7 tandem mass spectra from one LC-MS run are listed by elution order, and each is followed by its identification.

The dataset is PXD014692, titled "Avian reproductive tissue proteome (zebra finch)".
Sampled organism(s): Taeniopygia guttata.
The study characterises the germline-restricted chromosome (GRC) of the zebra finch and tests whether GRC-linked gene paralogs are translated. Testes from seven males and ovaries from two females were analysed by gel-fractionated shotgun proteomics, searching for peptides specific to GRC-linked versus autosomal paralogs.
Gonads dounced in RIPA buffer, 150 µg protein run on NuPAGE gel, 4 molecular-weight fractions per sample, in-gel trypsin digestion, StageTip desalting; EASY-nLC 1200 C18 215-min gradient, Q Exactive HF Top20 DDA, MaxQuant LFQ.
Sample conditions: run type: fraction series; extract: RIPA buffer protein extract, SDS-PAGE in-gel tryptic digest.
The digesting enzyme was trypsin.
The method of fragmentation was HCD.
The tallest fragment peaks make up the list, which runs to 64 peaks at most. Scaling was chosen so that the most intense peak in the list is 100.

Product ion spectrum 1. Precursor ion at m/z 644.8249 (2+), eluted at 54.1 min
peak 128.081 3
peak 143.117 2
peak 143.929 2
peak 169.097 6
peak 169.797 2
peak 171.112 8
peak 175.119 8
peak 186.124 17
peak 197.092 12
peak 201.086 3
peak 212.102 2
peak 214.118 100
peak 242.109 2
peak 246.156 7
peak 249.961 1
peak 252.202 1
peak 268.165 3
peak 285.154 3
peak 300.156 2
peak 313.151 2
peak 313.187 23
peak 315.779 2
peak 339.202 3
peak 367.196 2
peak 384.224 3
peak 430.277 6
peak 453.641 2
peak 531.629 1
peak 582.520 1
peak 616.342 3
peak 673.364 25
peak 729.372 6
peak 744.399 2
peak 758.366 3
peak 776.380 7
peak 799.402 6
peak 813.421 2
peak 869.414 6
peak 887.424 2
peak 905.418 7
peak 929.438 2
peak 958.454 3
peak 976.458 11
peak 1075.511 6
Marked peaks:
mz,ion
175.119,y1 +R
246.156,y2 +A
430.277,y4 +AL
616.342,y6 +GE
673.364,y7 +G
776.380,y8 +C
905.418,y9 +E
976.458,y10 +A
214.118,b2 +VN
313.187,b3 +V
384.224,b4 +A
758.366,y8-H2O
197.092,b2-NH3
367.196,b4-NH3
186.124,a2
143.117,int. VA-CO
171.112,int. VA
201.086,int. AE
285.154,int. NVA
300.156,int. VAE
Interpretation: VNVAECGGEALAR [high, 90%]
Mods: none | Chemical formula: C52H89N17O19S | Precursor neutral mass: 1287.635 Da

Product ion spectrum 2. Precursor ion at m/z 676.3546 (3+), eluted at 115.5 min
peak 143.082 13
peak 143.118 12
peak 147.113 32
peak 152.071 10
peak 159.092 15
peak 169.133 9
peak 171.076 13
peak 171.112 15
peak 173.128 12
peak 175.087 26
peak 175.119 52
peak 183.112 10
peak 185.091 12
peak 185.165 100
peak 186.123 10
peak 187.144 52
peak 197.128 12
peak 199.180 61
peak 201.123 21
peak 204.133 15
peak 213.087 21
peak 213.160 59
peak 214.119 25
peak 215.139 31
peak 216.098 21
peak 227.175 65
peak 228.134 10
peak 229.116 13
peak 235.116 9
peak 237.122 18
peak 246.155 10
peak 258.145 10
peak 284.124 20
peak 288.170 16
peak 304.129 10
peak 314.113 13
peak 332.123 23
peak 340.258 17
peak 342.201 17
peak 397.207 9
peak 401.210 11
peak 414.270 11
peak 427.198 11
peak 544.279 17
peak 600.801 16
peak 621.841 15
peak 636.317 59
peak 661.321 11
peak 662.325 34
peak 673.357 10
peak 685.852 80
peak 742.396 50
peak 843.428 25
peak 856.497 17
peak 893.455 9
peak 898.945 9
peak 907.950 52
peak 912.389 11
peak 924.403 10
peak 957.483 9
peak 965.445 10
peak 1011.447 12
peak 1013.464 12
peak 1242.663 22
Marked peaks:
mz,ion
175.119,y1 +R
401.210,y3 +PE
600.801,y11++
636.317,y12++ +A
685.852,y13++ +V
742.396,y14++ +I
843.428,y15++ +W(ox)
907.950,y16++ +E
957.483,y17++ +V
213.160,b2 +LV
342.201,b3 +E
544.279,b4 +W(ox)
898.945,y16-H2O++
185.165,a2
228.134,int. AVG
159.092,imm(W)
Interpretation: LVEW(ox)IVAQC(cam)GAAVGRPER [high, 90%]
Mods: oxidation on W4 and carbamidomethylation on C9 | Chemical formula: C88H143N27O26S | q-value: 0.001 | Precursor neutral mass: 2026.042 Da

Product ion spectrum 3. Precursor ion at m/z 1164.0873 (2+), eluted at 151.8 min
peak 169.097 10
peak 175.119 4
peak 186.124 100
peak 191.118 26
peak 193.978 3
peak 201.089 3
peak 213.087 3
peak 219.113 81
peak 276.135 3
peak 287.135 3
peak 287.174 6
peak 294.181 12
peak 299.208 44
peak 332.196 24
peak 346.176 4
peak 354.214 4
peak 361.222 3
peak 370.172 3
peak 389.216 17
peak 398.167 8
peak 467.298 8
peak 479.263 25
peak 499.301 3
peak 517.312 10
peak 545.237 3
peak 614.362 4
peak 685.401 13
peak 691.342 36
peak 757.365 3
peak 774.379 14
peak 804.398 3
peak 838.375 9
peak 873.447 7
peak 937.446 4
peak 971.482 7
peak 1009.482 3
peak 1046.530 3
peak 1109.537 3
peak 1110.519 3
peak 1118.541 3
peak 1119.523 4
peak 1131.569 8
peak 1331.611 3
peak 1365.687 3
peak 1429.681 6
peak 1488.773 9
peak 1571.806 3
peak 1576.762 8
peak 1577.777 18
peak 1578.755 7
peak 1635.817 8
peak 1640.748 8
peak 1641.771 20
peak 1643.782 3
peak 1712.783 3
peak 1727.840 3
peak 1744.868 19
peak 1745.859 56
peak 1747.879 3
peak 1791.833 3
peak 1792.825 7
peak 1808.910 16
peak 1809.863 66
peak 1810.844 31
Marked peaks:
mz,ion
294.181,y2 +FK
479.263,y4 +GQ
691.342,y6 +PD
838.375,y7 +M(ox)
937.446,y8 +V
1109.537,y10 +TA
1640.748,y15
219.113,b2 +AF
332.196,b3 +I
389.216,b4 +G
517.312,b5 +K
614.362,b6 +P
685.401,b7 +A
774.379,y7-CH4SO
873.447,y8-CH4SO
1576.762,y15-CH4SO
1791.833,y17-NH3
1118.541,y21-H2O++
499.301,b5-H2O
191.118,a2
361.222,a4
299.208,int. IGK
354.214,int. GKPA
398.167,int. PDGQ
545.237,int. PDGQF
1577.777,y15-CH4SO 13C
1792.825,y17-NH3 13C
Interpretation: AFIGKPAPDFTATAVM(ox)PDGQFK selected as M+2 [very high, 99%]
Mods: oxidation on M16 | Chemical formula: C107H161N25O31S | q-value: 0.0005 | Precursor neutral mass: 2326.160 Da (M+2 peak)

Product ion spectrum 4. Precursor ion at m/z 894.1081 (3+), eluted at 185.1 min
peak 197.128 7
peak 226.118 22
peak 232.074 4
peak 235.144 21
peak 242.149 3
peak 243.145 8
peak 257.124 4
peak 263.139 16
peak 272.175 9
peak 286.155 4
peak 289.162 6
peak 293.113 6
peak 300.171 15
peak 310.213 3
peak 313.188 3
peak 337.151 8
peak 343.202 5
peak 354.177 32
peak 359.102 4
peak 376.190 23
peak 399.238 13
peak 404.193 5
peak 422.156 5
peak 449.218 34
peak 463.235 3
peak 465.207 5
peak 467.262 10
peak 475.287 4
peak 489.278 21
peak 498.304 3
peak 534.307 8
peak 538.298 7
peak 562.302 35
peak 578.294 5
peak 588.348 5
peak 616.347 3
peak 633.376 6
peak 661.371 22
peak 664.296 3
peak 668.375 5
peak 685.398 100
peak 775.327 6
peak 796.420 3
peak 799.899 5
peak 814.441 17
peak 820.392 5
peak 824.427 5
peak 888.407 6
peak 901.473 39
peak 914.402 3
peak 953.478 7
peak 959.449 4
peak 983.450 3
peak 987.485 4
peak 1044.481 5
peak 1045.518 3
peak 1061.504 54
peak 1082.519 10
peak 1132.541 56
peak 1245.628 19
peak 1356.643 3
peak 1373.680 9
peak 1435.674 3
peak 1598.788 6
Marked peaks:
mz,ion
289.162,y2 +NR
376.190,y3 +S
489.278,y4 +L
588.348,y5 +V
685.398,y6 +P
343.202,y6++
814.441,y7 +E
901.473,y8 +S
1061.504,y9 +C(cam)
1132.541,y10 +A
1245.628,y11 +L
1373.680,y12 +Q
1598.788,y14 +PQ
799.899,y14++
263.139,b2 +YV
449.218,b3 +W
562.302,b4 +L
661.371,b5 +V
824.427,b6 +Y
953.478,b7 +E
1082.519,b8 +Q(deam)
668.375,y6-NH3
1044.481,y9-NH3
235.144,a2
534.307,a4
633.376,a5
197.128,int. PV
226.118,int. PQ
232.074,int. AC(cam)
242.149,int. QL
257.124,int. QQ
272.175,int. WL-CO
286.155,int. VW
293.113,int. YE
300.171,int. WL
310.213,int. PVL
313.188,int. QLA
354.177,int. PQQ
399.238,int. VWL
422.156,int. YEQ(deam)
467.262,int. PQQL
498.304,int. VWLV
538.298,int. PQQLA
Interpretation: YVWLVYEQ(deam)PQQLAC(cam)SEPVLSNR [high, 90%]
Mods: deamidation on Q8 and carbamidomethylation on C14 | Chemical formula: C121H182N30O37S | Precursor neutral mass: 2679.302 Da

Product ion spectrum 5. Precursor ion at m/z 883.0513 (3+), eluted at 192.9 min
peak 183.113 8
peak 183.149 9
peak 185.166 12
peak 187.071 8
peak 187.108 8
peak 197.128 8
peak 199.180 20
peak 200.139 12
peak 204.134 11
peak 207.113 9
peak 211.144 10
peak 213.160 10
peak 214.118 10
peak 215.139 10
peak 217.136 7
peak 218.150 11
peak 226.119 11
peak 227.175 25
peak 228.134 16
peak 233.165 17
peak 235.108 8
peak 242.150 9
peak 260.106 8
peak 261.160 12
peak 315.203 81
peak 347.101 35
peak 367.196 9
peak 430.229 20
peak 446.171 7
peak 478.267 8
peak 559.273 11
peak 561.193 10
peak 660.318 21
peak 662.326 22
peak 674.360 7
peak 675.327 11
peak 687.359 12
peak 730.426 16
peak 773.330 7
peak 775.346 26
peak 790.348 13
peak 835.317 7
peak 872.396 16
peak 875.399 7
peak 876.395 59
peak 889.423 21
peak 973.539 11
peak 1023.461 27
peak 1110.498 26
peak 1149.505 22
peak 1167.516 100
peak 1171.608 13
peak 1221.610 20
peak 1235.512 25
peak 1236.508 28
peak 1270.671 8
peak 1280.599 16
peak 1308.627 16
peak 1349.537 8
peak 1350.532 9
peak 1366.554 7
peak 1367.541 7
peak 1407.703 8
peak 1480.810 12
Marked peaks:
mz,ion
218.150,y2 +AK
315.203,y3 +P
430.229,y4 +D
559.273,y5 +E
660.318,y6 +T
775.346,y7 +D
876.395,y8 +T
1023.461,y9 +F
1110.498,y10 +S
1167.516,y11 +G
1280.599,y12 +I
261.160,b2 +LF
675.327,b5 +NNW
790.348,b6 +D
889.423,b7 +V
1235.512,b10 +C(cam)AD
1366.554,b11 +M
200.139,y2-H2O
1149.505,y11-H2O
773.330,b6-NH3
872.396,b7-NH3
1349.537,b11-NH3
233.165,a2
187.071,int. AD
207.113,int. SF-CO
235.108,int. SF
260.106,int. VC(cam)
347.101,int. C(cam)AD
446.171,int. DVC(cam)A
1236.508,b10 13C
1350.532,b11-NH3 13C
Interpretation: LFNNWDVC(cam)ADMIGSFTDTEDPAK selected as M+1 [very high, 99%]
Mods: carbamidomethylation on C8 | Chemical formula: C115H168N28O40S2 | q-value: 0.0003 | Precursor neutral mass: 2646.132 Da (M+1 peak)

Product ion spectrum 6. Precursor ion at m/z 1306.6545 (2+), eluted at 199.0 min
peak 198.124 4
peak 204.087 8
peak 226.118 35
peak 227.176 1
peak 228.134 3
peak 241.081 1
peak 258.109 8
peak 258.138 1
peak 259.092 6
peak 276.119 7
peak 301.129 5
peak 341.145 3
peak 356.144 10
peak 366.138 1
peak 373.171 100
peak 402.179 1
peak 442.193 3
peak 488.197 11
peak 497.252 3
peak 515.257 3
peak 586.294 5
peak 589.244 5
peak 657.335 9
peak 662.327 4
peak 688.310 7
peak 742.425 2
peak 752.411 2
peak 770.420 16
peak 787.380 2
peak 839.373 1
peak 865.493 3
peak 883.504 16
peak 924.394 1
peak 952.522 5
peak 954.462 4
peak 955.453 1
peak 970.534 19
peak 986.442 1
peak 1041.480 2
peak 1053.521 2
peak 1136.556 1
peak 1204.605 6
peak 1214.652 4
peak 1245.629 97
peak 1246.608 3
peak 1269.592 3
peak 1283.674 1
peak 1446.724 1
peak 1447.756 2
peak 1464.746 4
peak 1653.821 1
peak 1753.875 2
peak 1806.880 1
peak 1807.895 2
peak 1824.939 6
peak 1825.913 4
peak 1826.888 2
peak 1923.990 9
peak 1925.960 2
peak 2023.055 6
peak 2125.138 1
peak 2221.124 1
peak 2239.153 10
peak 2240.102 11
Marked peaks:
mz,ion
276.119,y2 +QE
373.171,y3 +P
488.197,y4 +D
589.244,y5 +T
688.310,y6 +V
787.380,y7 +V
301.129,b2 +HY
402.179,b3 +T
515.257,b4 +I
586.294,b5 +A
657.335,b6 +A
770.420,b7 +L
883.504,b8 +L
970.534,b9 +S
1214.652,b11 +PF
1464.746,b13 +SY
1753.875,b16 +STT
1824.939,b17 +A
1923.990,b18 +V
2023.055,b19 +V
2239.153,b21 +TD
258.109,y2-H2O
259.092,y2-NH3
356.144,y3-NH3
497.252,b4-H2O
752.411,b7-H2O
865.493,b8-H2O
952.522,b9-H2O
1283.674,b12-H2O
1446.724,b13-H2O
1806.880,b17-H2O
2221.124,b21-H2O
742.425,a7
198.124,int. PQ-CO
226.118,int. PQ
227.176,int. LL
341.145,int. DPQ
442.193,int. TDPQ
1807.895,b17-H2O 13C
Interpretation: HYTIAALLSPFSYSTTAVVTDPQE selected as M+1 [very high, 99%]
Mods: none | Chemical formula: C119H179N27O39 | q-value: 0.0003 | Precursor neutral mass: 2611.294 Da (M+1 peak)

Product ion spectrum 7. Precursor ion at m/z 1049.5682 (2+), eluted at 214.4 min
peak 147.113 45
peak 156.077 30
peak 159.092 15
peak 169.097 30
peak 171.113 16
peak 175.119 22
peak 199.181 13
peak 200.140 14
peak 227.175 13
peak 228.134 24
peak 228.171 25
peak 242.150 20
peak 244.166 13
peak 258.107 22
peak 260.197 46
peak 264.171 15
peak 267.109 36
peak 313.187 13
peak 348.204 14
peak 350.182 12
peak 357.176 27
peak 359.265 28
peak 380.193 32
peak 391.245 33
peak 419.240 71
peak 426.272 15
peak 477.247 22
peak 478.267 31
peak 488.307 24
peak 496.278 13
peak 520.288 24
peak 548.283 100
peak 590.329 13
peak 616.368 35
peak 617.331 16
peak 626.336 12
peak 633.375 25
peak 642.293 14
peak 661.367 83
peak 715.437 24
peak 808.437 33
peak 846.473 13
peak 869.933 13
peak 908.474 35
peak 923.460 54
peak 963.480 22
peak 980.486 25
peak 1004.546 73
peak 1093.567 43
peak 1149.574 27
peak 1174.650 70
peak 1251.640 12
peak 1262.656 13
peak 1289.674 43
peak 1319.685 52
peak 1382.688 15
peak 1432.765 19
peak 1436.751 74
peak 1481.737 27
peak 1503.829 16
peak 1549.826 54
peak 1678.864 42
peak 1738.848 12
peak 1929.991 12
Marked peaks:
mz,ion
147.113,y1 +K
260.197,y2 +L
359.265,y3 +V
488.307,y4 +E
616.368,y5 +Q
715.437,y6 +V
846.473,y7 +M
1004.546,y9 +GT
1174.650,y11 +GI
1289.674,y12 +D
1436.751,y13 +F
1549.826,y14 +I
1678.864,y15 +E
908.474,y16++ +H
169.097,b2 +AP
419.240,b4 +LH
548.283,b5 +E
661.367,b6 +I
808.437,b7 +F
923.460,b8 +D
980.486,b9 +G
1093.567,b10 +I
1251.640,b12 +GT
1382.688,b13 +M
1481.737,b14 +V
1738.848,b16 +QE
869.933,b16++
264.171,b3-H2O
391.245,a4
520.288,a5
633.375,a6
171.113,int. GI
200.140,int. VQ-CO
228.134,int. VQ
258.107,int. QE
267.109,int. HE
348.204,int. PLH
357.176,int. VQE
380.193,int. LHE
477.247,int. PLHE
590.329,int. PLHEI
Interpretation: APLHEIFDGIGTMVQEVLK selected as M+1 [high, 90%]
Mods: none | Chemical formula: C95H153N23O28S | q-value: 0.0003 | Precursor neutral mass: 2097.122 Da (M+1 peak)